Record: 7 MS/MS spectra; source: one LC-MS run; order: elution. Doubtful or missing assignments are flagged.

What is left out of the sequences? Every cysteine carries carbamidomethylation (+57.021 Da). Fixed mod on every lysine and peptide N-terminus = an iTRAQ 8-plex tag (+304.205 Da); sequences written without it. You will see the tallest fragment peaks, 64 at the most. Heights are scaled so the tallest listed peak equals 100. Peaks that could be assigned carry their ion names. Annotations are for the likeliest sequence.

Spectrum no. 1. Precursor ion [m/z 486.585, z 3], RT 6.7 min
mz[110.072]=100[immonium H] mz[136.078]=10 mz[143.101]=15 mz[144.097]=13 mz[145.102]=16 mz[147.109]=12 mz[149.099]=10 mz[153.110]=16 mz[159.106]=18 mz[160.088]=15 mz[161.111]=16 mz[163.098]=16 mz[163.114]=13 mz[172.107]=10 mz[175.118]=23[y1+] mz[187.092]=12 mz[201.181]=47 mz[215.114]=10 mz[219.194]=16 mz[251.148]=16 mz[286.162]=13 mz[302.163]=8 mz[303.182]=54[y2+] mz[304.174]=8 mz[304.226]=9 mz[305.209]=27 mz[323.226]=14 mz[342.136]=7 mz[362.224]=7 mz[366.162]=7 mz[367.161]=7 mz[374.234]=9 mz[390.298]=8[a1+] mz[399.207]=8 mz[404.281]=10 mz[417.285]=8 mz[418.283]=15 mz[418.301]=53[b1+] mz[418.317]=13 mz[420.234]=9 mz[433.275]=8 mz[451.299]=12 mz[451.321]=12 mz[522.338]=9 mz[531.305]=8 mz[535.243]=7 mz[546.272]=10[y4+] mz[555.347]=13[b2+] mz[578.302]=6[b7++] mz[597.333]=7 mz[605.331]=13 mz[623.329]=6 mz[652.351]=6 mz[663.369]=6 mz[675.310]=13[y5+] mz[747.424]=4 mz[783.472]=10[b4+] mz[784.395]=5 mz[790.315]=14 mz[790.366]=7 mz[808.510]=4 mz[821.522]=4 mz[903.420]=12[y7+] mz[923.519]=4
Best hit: IHLDEQN(+0.98)QR [95%]
Molecular formula: C54[13C]7H100N19[15N]O21
Calculated mass: 1456.7577 Da
Matched intensity: 34%

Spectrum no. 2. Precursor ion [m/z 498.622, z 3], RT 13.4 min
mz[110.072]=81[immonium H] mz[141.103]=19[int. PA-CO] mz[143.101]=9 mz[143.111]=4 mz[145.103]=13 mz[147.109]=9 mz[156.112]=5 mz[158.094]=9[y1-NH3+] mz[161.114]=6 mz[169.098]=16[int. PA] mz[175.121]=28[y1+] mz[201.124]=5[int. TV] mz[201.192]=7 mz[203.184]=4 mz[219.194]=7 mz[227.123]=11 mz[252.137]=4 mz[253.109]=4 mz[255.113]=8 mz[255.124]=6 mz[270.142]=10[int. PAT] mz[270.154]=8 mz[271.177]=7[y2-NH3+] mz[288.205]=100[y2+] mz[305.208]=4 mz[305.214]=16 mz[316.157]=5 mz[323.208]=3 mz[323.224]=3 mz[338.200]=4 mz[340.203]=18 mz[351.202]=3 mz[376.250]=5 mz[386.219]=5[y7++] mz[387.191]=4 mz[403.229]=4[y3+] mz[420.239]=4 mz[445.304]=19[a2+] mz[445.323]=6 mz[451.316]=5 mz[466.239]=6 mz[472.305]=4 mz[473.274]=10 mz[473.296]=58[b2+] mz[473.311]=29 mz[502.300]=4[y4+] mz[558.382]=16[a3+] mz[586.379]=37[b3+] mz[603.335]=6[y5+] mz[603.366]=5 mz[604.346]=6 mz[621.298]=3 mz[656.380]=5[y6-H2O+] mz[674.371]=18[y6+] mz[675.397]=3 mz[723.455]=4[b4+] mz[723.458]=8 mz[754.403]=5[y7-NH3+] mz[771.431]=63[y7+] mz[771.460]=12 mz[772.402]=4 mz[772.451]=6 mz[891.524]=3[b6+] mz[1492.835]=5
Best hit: PAIHPATVDLR [99%]
Molecular formula: C60[13C]7H112N19[15N]O18
Calculated mass: 1492.8669 Da
Matched intensity: 64%

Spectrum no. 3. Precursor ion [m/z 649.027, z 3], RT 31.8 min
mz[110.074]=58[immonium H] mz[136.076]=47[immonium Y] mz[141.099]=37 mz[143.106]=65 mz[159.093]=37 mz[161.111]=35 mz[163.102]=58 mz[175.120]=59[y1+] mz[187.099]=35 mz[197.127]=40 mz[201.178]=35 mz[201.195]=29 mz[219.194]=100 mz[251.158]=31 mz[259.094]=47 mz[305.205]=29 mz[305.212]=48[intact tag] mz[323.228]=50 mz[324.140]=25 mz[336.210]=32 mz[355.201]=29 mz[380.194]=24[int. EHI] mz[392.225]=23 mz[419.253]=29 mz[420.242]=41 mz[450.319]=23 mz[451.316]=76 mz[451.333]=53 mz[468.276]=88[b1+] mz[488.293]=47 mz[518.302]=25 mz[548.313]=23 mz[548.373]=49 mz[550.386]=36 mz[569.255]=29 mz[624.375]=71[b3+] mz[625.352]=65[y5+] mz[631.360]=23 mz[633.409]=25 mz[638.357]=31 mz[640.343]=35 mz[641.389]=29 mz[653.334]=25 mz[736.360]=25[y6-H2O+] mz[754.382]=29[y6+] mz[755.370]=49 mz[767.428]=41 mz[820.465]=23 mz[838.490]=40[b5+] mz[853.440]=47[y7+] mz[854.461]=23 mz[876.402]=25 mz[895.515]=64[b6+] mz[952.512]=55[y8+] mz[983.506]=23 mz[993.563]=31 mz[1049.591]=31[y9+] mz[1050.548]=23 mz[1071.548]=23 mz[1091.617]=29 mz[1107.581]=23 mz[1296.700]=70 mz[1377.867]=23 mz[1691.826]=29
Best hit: YVGITGPVVEHIEAR at M+1 [99%]
Molecular formula: C81[13C]7H142N23[15N]O25
Calculated mass: 1943.0783 Da
Matched intensity: 30%

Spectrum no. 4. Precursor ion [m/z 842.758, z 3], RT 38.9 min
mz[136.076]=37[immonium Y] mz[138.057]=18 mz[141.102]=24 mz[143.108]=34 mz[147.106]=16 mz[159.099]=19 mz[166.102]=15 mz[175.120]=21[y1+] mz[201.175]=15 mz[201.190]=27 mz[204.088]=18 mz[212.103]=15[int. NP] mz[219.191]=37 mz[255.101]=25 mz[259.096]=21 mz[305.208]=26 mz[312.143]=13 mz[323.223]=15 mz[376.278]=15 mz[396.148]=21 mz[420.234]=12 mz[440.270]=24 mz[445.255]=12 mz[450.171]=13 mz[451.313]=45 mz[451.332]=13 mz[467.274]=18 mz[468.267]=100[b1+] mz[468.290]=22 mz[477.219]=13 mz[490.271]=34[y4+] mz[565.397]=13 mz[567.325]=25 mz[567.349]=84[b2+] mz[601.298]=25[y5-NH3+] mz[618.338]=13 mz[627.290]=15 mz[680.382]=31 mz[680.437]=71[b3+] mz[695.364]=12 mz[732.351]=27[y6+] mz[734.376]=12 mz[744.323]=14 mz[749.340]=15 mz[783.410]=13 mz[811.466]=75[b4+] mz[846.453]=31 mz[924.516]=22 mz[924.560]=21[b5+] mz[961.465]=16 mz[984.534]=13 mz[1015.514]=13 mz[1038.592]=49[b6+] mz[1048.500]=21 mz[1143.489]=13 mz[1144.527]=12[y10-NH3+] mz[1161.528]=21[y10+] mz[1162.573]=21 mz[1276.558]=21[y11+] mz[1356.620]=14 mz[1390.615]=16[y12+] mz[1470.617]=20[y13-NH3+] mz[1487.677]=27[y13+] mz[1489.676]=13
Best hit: YVIMLNPNDNSDLNQSLDR at M+1 [98%]
Molecular formula: C100[13C]7H173N30[15N]O37S
Calculated mass: 2524.2535 Da
Matched intensity: 44%

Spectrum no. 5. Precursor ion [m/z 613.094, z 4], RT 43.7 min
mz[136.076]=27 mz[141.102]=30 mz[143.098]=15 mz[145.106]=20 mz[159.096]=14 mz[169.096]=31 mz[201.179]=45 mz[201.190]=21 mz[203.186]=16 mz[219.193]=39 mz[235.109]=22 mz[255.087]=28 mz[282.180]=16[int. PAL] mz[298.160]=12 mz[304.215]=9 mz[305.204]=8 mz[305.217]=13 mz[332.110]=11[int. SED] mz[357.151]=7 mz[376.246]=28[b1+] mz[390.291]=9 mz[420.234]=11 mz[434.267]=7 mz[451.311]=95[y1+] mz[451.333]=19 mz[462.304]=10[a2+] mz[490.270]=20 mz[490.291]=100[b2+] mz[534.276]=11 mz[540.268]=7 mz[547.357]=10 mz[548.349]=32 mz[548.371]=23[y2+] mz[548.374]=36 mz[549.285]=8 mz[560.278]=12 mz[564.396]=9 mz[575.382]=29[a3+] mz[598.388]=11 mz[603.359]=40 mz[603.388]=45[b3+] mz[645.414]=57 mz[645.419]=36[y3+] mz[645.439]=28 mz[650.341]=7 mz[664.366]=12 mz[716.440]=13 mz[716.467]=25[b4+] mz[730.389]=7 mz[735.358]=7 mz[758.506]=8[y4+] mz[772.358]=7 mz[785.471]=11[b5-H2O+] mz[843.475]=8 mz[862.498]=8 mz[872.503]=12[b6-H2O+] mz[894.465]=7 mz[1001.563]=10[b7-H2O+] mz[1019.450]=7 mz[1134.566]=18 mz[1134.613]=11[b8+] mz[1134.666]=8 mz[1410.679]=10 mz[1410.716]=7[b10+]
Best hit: ANLLSSEDFEPALIPPK [75%]

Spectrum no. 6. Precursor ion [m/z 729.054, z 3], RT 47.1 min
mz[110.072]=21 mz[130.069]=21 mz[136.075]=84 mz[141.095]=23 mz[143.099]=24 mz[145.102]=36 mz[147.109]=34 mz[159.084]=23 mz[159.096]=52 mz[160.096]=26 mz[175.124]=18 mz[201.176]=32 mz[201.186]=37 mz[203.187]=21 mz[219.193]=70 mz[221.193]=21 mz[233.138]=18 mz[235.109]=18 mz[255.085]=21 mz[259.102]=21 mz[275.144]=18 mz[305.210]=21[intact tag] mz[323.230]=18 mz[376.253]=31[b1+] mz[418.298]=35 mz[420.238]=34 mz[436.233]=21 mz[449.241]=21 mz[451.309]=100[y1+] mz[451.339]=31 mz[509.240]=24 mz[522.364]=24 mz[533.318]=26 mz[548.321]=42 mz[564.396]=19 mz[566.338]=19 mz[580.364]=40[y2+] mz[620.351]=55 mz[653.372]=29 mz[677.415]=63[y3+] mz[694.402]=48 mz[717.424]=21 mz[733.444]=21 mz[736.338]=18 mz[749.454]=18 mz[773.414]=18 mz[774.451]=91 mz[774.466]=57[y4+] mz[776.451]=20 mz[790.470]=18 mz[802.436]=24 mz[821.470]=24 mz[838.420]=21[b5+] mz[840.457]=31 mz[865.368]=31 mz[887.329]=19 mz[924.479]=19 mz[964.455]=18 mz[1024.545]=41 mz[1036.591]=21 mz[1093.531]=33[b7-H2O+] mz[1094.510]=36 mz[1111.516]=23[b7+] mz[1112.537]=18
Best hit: AEFGEWSWLPPEK at M+1 [99%]
Molecular formula: C90[13C]14H150N22[15N]2O27
Calculated mass: 2183.1513 Da
Matched intensity: 20%

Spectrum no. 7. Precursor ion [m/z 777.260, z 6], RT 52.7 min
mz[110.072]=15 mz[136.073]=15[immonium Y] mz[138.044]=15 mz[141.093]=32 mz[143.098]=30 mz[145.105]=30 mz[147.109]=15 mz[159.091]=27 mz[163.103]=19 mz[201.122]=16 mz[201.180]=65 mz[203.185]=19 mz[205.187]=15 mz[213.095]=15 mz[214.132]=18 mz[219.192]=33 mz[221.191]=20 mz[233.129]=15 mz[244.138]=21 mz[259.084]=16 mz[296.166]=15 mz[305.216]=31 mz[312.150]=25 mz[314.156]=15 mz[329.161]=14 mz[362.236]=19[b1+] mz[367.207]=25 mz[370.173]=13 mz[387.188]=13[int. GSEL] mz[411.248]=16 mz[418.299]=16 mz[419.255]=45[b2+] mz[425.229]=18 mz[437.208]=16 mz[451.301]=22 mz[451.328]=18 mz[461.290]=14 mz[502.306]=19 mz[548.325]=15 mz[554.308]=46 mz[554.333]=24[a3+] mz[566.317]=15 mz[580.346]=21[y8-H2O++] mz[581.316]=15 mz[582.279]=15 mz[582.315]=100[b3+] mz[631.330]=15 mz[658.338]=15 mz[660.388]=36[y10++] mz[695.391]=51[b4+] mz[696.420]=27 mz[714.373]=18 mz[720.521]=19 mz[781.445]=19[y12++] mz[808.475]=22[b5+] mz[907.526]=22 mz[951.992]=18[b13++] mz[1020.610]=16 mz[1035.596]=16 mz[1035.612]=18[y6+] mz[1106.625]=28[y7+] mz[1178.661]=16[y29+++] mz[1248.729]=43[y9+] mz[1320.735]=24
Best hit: GGYIISDN(+0.98)SSGNKPDVILIGTGSELEIAAAAGEEIRK [25%] or GGYIISDN(+0.98)SSGNKPDVILIGTGSELEIAAAAGEELRK [25%] or GGYIISDNSSGNKPDVILIGTGSELEIAAAAGEEIRK at M+1 [25%] or GGYIISDNSSGN(+0.98)KPDVILIGTGSELEIAAAAGEEIRK [15%]

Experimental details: This sample is of Arachis hypogaea origin. The sample: run type: fraction series; material: shell; extract: high-pH reversed-phase peptide fraction; itraq channels: mixed treatment conditions. Digestion was done with trypsin. Acquisition was done on TripleTOF 5600.